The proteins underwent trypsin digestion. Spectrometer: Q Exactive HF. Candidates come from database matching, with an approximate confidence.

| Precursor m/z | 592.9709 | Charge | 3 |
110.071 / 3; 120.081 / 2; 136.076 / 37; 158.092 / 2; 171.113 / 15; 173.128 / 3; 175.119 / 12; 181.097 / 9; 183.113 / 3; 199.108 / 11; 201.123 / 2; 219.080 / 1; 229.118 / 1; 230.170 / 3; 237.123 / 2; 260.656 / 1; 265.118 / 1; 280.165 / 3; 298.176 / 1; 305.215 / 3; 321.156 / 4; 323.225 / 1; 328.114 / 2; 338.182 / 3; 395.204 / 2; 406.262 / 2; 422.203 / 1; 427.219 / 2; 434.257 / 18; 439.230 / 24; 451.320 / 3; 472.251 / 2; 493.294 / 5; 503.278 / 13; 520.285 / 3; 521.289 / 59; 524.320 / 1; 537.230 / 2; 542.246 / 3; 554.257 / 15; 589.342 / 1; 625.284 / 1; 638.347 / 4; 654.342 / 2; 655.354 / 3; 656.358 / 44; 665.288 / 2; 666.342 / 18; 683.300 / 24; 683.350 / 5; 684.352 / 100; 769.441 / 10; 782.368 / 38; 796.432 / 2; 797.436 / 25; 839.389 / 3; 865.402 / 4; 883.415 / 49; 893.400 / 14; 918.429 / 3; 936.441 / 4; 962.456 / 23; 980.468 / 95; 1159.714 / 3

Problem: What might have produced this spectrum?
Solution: [TMTpro]-ESYIPTVEDTYR
Confidence in the match: confident, 99%
Other possibilities: n/a

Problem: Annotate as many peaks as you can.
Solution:
- 684.35: b(3)
- 980.47: y(8)
- 521.29: b(2)
- 883.42: y(7)
- 656.36: a(3)
- 782.37: y(6)
- 136.08: immonium Y
- 797.44: b(4)
- 683.30: y(5)
- 439.23: y(3)
- 962.46: y(8)-H2O
- 434.26: b(1)
- 666.34: b(3)-H2O
- 171.11: internal PT-CO
- 554.26: y(4)
- 503.28: b(2)-H2O
- 175.12: y(1)
- 199.11: internal PT
- 769.44: a(4)
- 181.10: internal PT-H2O
- 493.29: a(2)
- 865.40: y(7)-H2O
- 321.16: y(2)-NH3
- 338.18: y(2)
- 280.17: internal PTV-H2O
- 305.22: intact tag
- 173.13: internal TV-CO
- 183.11: internal TV-H2O
- 542.25: internal PTVED
- 158.09: y(1)-NH3
- 406.26: a(1)
- 201.12: internal TV
- 665.29: y(5)-H2O
- 237.12: internal TY-CO
- 537.23: y(4)-NH3
- 427.22: internal PTVE
- 422.20: y(3)-NH3
- 265.12: internal TY
- 229.12: internal VE
- 298.18: internal PTV

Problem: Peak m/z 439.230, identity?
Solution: m/z 439.230 is assigned as y(3), that is, the last 3 residues (TYR), charge 1+.

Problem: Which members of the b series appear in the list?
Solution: b1, b2, b3 and b4.

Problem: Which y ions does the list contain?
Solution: y1, y2, y3, y4, y5, y6, y7 and y8.